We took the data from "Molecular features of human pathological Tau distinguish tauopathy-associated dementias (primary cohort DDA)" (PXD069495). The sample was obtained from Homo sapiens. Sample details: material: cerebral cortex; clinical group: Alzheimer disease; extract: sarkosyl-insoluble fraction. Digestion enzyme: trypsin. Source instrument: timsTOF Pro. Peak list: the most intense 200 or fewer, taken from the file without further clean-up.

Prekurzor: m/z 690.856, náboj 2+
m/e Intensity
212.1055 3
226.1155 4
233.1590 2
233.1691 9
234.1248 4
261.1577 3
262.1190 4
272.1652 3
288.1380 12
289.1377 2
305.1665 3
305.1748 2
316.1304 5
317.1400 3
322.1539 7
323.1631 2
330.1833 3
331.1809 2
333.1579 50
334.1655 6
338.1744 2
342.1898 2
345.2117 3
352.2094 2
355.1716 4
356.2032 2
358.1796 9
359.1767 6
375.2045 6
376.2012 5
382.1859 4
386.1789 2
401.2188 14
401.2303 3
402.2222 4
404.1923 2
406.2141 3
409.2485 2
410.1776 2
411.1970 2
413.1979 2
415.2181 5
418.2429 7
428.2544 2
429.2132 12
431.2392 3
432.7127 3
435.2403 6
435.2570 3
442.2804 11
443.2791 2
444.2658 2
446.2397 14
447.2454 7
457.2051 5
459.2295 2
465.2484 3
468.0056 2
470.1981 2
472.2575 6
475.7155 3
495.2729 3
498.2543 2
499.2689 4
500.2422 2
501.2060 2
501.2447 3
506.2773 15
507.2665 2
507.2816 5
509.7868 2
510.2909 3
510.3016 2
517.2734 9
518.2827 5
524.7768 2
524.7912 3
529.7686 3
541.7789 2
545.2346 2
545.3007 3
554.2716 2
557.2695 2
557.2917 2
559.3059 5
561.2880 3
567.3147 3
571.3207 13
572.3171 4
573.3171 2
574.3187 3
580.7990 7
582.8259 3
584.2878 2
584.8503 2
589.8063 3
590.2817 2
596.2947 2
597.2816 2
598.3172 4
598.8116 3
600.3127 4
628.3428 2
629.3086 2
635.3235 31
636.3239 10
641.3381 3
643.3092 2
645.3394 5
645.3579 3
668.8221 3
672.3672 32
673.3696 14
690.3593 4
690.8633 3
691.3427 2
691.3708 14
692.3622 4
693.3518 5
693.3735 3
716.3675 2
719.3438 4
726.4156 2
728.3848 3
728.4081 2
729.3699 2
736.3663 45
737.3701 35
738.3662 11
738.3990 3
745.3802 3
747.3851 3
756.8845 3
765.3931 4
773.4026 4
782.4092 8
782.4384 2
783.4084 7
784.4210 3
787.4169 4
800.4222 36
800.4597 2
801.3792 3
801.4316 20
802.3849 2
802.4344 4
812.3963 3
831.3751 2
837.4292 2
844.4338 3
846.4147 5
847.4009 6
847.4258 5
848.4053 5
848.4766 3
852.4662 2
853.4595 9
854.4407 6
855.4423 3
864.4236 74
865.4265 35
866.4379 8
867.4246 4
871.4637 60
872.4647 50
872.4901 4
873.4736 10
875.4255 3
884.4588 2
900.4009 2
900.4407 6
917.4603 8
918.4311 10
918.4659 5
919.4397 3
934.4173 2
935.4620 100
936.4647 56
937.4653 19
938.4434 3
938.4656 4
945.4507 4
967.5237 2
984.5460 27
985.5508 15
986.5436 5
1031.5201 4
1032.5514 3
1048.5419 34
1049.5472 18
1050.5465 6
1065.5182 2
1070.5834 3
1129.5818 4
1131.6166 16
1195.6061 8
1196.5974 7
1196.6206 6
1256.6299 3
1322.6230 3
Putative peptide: ANFLAQTEALM[Oxidation]R, almost certain
Mods: oxidation on M11
Calculated mass: 1379.6867 Da
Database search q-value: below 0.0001
Protein match: Glucose-6-phosphate isomerase (GPI, P06744)
Protein's organism: Homo sapiens
Neutral mass: 1379.697 Da
Peptide ends: one end was not made by the enzyme
Fragment matches:
234.1248 int(NF-28)
261.1577 int(FL)
262.1190 int(NF)
305.1665 a3
316.1304 b3-17
322.1539 y2
333.1579 b3
375.2045 int(NFL)
415.2181 int(TEAL)
418.2429 a4
429.2132 b4-17
432.7127 y7^2
435.2403 y3
442.2804 y4-64
446.2397 b4
447.2454 b4 13C
459.2295 y8-18^2
499.2689 b5-18
500.2422 b5-17
506.2773 y4
507.2816 y4 13C
517.2734 b5
524.7768 y9^2
571.3207 y5-64
589.8063 y10-17^2
598.3172 y10^2
635.3235 y5
636.3239 y5 13C
645.3394 b6
672.3672 y6-64
673.3696 y6-64 13C
719.3438 y6-17
728.3848 b7-18
729.3699 b7-17
736.3663 y6
737.3701 y6 13C
800.4222 y7-64
801.4316 y7-64 13C
802.4344 y7-64 13C2
846.4147 y7-18
847.4009 y7-17
847.4258 a8
848.4053 y7-17 13C
864.4236 y7
865.4265 y7 13C
871.4637 y8-64
872.4647 y8-64 13C
873.4736 y8-64 13C2
875.4255 b8
917.4603 y8-18
918.4311 y8-17
918.4659 y8-18 13C
919.4397 y8-17 13C
935.4620 y8
936.4647 y8 13C
937.4653 y8 13C2
938.4656 y8 13C3
984.5460 y9-64
985.5508 y9-64 13C
1031.5201 y9-17
1048.5419 y9
1049.5472 y9 13C
1050.5465 y9 13C2
1131.6166 y10-64
1195.6061 y10